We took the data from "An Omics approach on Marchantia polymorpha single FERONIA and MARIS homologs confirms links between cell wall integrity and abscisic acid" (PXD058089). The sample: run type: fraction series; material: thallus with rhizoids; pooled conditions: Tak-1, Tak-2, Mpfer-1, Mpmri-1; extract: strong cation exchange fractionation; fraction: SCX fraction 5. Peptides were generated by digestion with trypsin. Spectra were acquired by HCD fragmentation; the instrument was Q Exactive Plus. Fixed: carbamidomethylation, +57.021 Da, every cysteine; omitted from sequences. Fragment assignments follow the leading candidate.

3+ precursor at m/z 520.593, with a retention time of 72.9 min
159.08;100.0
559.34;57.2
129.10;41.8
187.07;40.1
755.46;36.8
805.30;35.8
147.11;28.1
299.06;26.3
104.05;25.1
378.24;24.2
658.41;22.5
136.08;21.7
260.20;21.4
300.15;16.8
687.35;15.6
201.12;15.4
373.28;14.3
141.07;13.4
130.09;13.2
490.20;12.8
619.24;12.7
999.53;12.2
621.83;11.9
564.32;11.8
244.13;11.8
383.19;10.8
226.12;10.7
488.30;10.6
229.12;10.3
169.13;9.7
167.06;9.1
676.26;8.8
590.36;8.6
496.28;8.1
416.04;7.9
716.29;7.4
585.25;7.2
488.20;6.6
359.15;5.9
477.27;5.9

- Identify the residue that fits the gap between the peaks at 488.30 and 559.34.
  The spacing comes out at 71.04. That corresponds to alanine (A), residue mass 71.04.

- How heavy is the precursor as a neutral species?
  1558.757 Da, obtained as 3 × (m/z − 1.00728).

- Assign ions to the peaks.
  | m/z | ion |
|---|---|
| 104.05 | imm(M) |
| 129.10 | y1-H2O |
| 130.09 | y1-NH3 |
| 147.11 | y1 |
| 159.08 | a2 |
| 187.07 | b2 |
| 201.12 | int DI-CO |
| 229.12 | int DI |
| 244.13 | int DK |
| 260.20 | y2 |
| 300.15 | int ADI |
| 359.15 | int DKD |
| 373.28 | y3 |
| 378.24 | y7++ |
| 383.19 | int PVAD |
| 488.20 | int DKDE |
| 488.30 | y4 |
| 490.20 | int MDKD |
| 496.28 | int PVADI |
| 559.34 | y5 |
| 564.32 | y10++ |
| 621.83 | y11++ |
| 658.41 | y6 |
| 676.26 | b6 |
| 687.35 | y12++ |
| 755.46 | y7 |
| 805.30 | b7 |
| 999.53 | y9 |

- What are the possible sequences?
  DAMDKDEPVADILK (confidence 99%)